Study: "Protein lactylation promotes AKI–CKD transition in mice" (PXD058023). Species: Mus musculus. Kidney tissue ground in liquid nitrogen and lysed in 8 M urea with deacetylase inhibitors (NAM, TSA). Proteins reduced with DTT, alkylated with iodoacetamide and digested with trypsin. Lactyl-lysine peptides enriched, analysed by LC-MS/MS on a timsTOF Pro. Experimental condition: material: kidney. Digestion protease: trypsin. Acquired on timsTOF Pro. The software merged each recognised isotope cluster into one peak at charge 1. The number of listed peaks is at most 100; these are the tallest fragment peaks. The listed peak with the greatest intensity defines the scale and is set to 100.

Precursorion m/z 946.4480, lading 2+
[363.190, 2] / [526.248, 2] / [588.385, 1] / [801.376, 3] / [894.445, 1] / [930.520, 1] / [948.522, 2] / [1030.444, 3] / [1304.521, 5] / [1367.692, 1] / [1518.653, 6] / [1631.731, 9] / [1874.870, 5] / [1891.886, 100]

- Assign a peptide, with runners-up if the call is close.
  FLIK[hydroxyisobutyryl]NC[Carbamidomethyl]NDFQYESK (confidence 0.90)

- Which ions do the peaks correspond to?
  1891.886 [parent], 1631.731 [y12], 1518.653 [y11], 1304.521 [y10], 1030.444 [y8], 801.376 [y6], 526.248 [y4], 363.190 [y3], 588.385 [b4]

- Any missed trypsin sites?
  Zero.

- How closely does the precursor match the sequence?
  m/z (calc) = 946.4484; error = -0.4 ppm.